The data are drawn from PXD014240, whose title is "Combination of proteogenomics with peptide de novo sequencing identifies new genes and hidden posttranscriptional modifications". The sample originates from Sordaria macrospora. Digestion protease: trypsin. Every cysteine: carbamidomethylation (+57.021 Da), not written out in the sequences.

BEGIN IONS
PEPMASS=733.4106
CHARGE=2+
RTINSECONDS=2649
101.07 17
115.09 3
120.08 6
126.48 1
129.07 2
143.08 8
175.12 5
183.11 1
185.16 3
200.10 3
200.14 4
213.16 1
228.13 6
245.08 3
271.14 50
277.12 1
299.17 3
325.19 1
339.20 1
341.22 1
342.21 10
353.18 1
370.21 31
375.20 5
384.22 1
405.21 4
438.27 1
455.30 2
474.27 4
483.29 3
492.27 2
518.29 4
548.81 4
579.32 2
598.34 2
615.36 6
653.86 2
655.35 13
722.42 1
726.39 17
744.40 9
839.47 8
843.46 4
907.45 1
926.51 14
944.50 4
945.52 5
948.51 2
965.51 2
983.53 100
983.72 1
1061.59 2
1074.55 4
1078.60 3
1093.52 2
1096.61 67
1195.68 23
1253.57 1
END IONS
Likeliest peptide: AAQVIGSLAHLTER
Confidence in the match: 0.99
Modified residues: none | Error: +1.2 ppm | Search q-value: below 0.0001 | Protein: eIF-2-alpha kinase activator GCN1 (SMACR_07644, A0A8S8ZWV6) | Stretches of unproven order: T12-E13
Explained peaks:
983.53 → y9
1096.61 → y10
271.14 → b3
370.21 → b4
1195.68 → y11
726.39 → y6
926.51 → y8
655.35 → y5
342.21 → a4
143.08 → b2
839.47 → y7
228.13 → int. QV
175.12 → y1
200.14 → int. QV-CO
405.21 → y3
518.29 → y4
548.81 → y10++
1078.60 → y10-H2O
200.10 → int. AQ
115.09 → a2
483.29 → b5
185.16 → int. VI-CO
299.17 → int. AQV
598.34 → y11++
653.86 → y12-NH3++
965.51 → y9-H2O
492.27 → y9++
455.30 → a5
213.16 → int. VI
341.22 → int. QVI
353.18 → b4-NH3
722.42 → b8-H2O